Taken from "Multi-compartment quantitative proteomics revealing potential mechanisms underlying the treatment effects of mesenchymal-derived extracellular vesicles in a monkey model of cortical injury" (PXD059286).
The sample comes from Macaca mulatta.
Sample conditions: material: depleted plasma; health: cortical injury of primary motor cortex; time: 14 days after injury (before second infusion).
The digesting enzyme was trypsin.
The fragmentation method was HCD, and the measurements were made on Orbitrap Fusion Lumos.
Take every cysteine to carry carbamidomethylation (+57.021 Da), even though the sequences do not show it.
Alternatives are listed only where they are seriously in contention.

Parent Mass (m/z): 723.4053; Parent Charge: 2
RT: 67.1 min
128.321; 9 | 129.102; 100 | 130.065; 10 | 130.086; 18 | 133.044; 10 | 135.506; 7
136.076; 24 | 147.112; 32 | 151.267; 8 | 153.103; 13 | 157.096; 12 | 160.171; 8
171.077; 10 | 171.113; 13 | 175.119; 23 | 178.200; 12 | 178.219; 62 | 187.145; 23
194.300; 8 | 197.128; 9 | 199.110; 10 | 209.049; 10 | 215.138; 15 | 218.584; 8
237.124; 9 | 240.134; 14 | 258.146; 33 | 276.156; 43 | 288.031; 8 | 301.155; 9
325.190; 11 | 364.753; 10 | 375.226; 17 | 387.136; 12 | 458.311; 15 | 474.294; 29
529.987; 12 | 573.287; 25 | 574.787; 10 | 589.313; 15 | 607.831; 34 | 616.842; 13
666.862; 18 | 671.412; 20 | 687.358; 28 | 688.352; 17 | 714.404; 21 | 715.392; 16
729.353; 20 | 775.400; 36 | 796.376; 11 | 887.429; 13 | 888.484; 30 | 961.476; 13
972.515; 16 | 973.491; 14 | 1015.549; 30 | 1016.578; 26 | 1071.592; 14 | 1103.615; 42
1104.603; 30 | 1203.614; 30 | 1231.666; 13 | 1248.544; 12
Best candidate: LTQSKIWDVVEK
Estimated confidence: 0.99
Next best: n/a
Mods: none | Formula: C66H108N16O20 | Mass error: +2.4 ppm | Matched intensity: 50% | Order not fixed by the main ion series: none
Assigned peaks: 147.112 (y_1), 276.156 (y_2), 375.226 (y_3), 474.294 (y_4), 589.313 (y_5), 775.400 (y_6), 888.484 (y_7), 1016.578 (y_8), 1103.615 (y_9), 1231.666 (y_10), 666.862 (y_11^2), 215.138 (b_2), 671.412 (b_6), 972.515 (b_8), 1071.592 (b_9), 129.102 (y_1-H2O), 130.086 (y_1-NH3), 258.146 (y_2-H2O), 607.831 (y_10-NH3^2), 197.128 (b_2-H2O), 325.190 (b_3-H2O), 187.145 (a_2), 714.404 (precursor-H2O^2)